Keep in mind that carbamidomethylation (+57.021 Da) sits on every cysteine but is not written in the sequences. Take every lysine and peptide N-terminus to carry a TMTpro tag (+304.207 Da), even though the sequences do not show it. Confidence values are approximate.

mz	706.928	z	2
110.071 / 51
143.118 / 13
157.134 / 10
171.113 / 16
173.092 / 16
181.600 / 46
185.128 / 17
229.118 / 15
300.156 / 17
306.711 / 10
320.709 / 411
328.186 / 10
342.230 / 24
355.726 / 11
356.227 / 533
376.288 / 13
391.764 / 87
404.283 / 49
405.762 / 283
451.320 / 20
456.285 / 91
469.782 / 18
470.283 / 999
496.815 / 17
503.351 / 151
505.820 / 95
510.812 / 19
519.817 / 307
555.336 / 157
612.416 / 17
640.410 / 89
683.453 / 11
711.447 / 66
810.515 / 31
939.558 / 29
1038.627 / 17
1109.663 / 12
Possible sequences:
1. VVHAVEVALAT | secure, 99%
Mods: only the fixed ones | Molecular formula: C58[13C]7H110N14[15N]2O18 | Calculated monoisotopic mass: 1411.8360 Da | Matched intensity: 66% | Bonds covered: 8 of 10 | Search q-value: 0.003 | Protein's organism: Bos taurus | Observed mass: 1411.841 Da | Peptide ends: one end was not made by the enzyme | Order not shown by the fragments: L9-T11
Interpreted peaks: 470.283 -> b6^2+; 519.817 -> b7^2+; 405.762 -> b5^2+; 555.336 -> b8^2+; 503.351 -> b2; 456.285 -> y5-H2O; 640.410 -> b3; 711.447 -> b4; 110.071 -> immonium H; 404.283 -> b1; 810.515 -> b5; 939.558 -> b6; 510.812 -> b7-H2O^2+; 185.128 -> int. AL; 1038.627 -> b7; 300.156 -> int. AVE; 612.416 -> a3; 171.113 -> int. AV; 173.092 -> y2-H2O; 229.118 -> int. VE; 143.118 -> int. AV-CO; 376.288 -> a1; 1109.663 -> b8; 683.453 -> a4; 328.186 -> int. VEV; 157.134 -> int. AL-CO

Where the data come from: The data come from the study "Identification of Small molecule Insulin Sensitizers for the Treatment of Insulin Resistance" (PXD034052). The biological material was derived from Mus musculus. Conditions of this sample: multiplex: pooled TMTpro-16plex channels of mixed experimental conditions. Enzymatic digestion was performed using trypsin. The fragmentation method was HCD, and the measurements were made on Orbitrap Eclipse.